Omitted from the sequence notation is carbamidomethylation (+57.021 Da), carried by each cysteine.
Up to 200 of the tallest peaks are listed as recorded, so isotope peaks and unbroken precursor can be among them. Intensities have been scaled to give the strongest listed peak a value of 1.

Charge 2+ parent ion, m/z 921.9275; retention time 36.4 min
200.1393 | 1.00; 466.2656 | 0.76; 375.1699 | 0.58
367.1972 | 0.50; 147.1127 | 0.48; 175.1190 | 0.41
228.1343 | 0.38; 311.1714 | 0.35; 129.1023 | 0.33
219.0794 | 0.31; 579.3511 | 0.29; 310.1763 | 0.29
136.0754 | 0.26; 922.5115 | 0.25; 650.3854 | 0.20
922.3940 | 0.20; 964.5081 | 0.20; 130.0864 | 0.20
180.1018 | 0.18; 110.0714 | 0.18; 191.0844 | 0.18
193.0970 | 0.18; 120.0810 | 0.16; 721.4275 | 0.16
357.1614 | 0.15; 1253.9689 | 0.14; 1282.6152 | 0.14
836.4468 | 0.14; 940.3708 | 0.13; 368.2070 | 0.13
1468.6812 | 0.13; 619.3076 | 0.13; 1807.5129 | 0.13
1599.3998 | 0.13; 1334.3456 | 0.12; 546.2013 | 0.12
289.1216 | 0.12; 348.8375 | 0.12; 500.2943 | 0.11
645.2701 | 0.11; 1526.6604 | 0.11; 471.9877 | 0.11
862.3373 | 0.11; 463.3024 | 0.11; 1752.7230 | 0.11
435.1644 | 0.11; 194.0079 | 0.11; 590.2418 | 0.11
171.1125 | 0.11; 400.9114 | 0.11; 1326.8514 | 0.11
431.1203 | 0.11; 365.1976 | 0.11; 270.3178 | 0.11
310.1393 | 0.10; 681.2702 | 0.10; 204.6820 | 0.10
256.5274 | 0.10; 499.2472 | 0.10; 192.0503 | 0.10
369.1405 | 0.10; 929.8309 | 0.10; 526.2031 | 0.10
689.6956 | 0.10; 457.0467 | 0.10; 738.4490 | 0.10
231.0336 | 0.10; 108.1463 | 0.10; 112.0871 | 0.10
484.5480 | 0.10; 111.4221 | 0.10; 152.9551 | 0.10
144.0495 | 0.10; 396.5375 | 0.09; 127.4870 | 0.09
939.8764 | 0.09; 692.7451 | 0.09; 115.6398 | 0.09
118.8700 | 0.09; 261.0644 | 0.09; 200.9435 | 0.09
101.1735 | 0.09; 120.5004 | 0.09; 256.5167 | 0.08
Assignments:
147.1127	y1
310.1763	y2
367.1972	y3
466.2656	y4
579.3511	y5
650.3854	y6
721.4275	y7
836.4468	y8
964.5081	y9
1282.6152	y12
1468.6812	y14
228.1343	b2
375.1699	b3
129.1023	y1-H2O
130.0864	y1-NH3
311.1714	b3-CH4SO
357.1614	b3-H2O
200.1393	a2
191.0844	M[Oxidation]A-CO internal
219.0794	M[Oxidation]A internal
136.0754	imm. Y
Sequences that fit: {"NLM[Oxidation]ADGTCQDAAIVGYK": "99%"}
Formula: C76H123N21O28S2 | Theoretical neutral mass: 1841.8288 Da | Bonds covered: 12 of 16 | Protein's organism: Homo sapiens | Observed mass: 1841.840 Da

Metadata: This sample is of Homo sapiens origin. Experimental condition: clinical group: histologically normal; time: adult; material: platelets; extract: SDS-PAGE gel protein fractionation; method: gel fractionation, LTQ Orbitrap Velos; fraction: 04. Frag. method: HCD.